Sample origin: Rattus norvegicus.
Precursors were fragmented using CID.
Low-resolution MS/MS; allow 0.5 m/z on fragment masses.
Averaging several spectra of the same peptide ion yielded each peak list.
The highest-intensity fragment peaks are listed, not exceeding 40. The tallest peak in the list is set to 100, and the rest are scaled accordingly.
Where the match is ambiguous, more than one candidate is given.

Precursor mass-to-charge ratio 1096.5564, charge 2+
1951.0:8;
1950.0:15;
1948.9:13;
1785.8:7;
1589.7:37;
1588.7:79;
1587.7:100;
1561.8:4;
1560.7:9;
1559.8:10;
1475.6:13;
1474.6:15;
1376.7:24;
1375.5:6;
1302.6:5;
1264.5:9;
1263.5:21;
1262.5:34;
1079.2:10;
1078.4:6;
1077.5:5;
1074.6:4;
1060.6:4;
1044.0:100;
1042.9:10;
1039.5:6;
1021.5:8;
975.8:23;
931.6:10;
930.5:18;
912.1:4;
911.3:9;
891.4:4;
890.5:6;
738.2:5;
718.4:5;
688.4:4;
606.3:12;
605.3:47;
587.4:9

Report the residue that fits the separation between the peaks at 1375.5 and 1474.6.
With a residue mass of 99.1, valine (V) matches the gap of 99.1.

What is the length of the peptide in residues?
18 residues long.

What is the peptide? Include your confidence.
IEEFQSRPC[+57.0215]DIVIPTYPK
Reliability: 99%

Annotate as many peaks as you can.
605.3,y5
606.3,y5 isotope
688.4,b11^2+
718.4,y6
890.5,b7
891.4,b7 isotope
911.3,y15^2+
930.5,y8
931.6,y8 isotope
975.8,y16^2+
1262.5,b10
1263.5,b10 isotope
1302.6,y11
1375.5,b11
1474.6,b12
1475.6,b12 isotope
1559.8,a13
1587.7,b13
1588.7,b13 isotope
1785.8,b15
1948.9,b16